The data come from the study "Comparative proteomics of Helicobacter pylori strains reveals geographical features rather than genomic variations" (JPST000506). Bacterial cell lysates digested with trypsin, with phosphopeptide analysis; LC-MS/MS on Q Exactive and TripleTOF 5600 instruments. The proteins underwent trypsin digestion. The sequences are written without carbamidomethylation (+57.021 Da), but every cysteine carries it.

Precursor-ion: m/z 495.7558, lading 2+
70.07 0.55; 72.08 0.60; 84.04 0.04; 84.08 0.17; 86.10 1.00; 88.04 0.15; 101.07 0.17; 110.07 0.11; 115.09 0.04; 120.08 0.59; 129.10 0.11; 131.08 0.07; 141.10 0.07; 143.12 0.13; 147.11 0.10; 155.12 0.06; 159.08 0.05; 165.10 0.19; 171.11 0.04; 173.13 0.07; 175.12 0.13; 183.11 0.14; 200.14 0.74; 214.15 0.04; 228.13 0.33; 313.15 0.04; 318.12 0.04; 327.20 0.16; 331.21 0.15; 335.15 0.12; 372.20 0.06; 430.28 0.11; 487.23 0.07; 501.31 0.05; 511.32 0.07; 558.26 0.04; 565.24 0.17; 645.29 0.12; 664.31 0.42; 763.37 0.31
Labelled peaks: 175.12 [y1] | 335.15 [y2] | 565.24 [y4] | 664.31 [y5] | 763.37 [y6] | 228.13 [b2] | 327.20 [b3] | 318.12 [y2-NH3] | 200.14 [a2] | 72.08 [imm. V] | 84.04 [imm. E-H2O] | 86.10 [imm. L/I]
Sequence: NLVVTECR
Confidence: very high
Modifications: only the fixed ones | Molecular formula: C40H71N13O14S | Calculated monoisotopic mass: 989.4964 Da | Precursor error: +0.6 ppm | Bonds covered: 5 of 7 | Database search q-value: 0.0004 | Taxon: Helicobacter pylori